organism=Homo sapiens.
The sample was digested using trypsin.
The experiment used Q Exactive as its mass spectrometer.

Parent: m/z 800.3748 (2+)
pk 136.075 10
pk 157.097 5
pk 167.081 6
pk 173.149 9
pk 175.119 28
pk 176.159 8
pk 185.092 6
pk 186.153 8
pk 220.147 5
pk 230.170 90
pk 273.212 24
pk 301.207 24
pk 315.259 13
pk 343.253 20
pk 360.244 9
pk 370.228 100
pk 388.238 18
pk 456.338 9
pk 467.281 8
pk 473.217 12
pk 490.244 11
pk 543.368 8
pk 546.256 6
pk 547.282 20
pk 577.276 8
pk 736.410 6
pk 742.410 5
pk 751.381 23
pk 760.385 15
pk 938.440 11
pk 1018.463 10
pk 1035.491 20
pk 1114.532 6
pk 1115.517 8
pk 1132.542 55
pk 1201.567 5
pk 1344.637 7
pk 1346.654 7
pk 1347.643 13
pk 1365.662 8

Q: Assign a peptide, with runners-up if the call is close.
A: [TMT6plex]-AS[Phospho]PPPTYSPSMR
How sure: 0.99

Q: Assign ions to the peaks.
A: y1 = 175.119, y4 = 490.244, y5 = 577.276, y8 = 938.440, y9 = 1035.491, y10 = 1132.542, b1 = 301.207, y4-NH3 = 473.217, y9-NH3 = 1018.463, y10-H2O = 1114.532, y10-NH3 = 1115.517, y11-H3PO4 = 1201.567, b2-H3PO4 = 370.228, b3-H3PO4 = 467.281, a1 = 273.212, precursor-H3PO4^2 = 751.381, internal SP-CO = 157.097, internal SP-H2O = 167.081, internal SP = 185.092, internal PPTYS = 546.256, Imm-Y = 136.075, cleaved tag = 230.170

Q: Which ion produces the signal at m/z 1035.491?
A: The peak at m/z 1035.491 is assigned to y9, which represents the last 9 residues (PPTYSPSMR), charge 1+.

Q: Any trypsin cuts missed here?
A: The peptide contains none.

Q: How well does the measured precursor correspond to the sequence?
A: theoretical_mz=800.3756; error=-1.0 ppm.